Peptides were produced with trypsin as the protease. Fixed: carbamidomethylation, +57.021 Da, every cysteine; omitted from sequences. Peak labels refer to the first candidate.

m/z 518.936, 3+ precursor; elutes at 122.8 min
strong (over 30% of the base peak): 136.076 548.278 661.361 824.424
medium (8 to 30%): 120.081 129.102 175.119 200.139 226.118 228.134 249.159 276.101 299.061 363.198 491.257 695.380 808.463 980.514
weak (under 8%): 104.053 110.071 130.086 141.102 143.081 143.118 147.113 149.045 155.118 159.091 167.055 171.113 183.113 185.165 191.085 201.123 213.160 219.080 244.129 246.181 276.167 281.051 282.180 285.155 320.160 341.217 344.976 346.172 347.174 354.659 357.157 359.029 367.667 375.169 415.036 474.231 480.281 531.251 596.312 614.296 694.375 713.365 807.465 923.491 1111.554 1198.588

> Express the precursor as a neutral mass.
Applying (m/z − 1.00728) × 3 yields 1553.786 Da.

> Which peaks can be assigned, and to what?
104.05: immonium M, 136.08: immonium Y, 143.12: internal IG-CO, 171.11: internal IG, 175.12: y1, 183.11: internal IS-H2O, 185.17: internal VI-CO, 191.09: internal SM-CO, 201.12: internal IS, 213.16: internal VI, 219.08: internal SM, 226.12: b3-H2O, 244.13: b3, 276.10: internal SMG, 276.17: y2, 320.16: internal GVY, 346.17: y3-NH3, 363.20: y3, 375.17: internal SMGV, 474.23: y4-NH3, 491.26: y4, 531.25: y5-NH3, 548.28: y5, 614.30: b7-H2O, 661.36: y6, 713.37: b8-H2O, 824.42: y7, 923.49: y8, 980.51: y9, 1111.55: y10, 1198.59: y11

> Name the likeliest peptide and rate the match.
1. GSVISMGVYIGQSTR, 99%

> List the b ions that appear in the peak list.
b3.

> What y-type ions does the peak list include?
y1, y2, y3, y4, y5, y6, y7, y8, y9, y10 and y11.